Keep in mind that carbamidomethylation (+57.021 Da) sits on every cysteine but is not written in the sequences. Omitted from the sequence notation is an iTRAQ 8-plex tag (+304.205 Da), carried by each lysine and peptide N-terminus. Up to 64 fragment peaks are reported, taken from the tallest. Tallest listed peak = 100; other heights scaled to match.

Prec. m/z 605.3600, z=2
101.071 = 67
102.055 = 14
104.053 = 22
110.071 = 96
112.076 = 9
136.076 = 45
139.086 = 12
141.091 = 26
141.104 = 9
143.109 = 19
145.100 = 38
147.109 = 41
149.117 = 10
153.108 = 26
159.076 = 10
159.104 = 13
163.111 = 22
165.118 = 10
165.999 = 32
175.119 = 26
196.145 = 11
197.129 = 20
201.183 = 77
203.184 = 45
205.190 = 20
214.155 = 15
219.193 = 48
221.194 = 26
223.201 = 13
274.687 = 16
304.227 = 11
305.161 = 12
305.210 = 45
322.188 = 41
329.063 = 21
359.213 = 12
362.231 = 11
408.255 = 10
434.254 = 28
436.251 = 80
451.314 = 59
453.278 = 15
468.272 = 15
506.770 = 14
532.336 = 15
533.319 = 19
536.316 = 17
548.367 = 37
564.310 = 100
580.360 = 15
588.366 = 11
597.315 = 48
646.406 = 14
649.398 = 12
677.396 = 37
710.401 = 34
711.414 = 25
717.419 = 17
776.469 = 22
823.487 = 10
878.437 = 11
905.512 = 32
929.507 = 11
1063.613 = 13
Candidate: EVLLEFR
Probability: 95%
Mods: only the fixed ones
Elemental formula: C49[13C]7H92N13[15N]O15
Theoretical neutral mass: 1208.7072 Da
Share of listed intensity explained: 21%
Bond coverage: 5 of 6
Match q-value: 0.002
Peak identities: 102.055 = Imm-E, 175.119 = y1, 305.161 = y2-17, 305.210 = intact tag, 322.188 = y2, 434.254 = b1, 533.319 = b2, 564.310 = y4, 646.406 = b3, 677.396 = y5, 776.469 = y6

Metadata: This one is from Capra hircus. Conditions of this sample: strain: Anhui white goat; material: ovary; itraq mix: prepubertal and pubertal ovaries. Digestion: trypsin. Recorded on Q Exactive HF.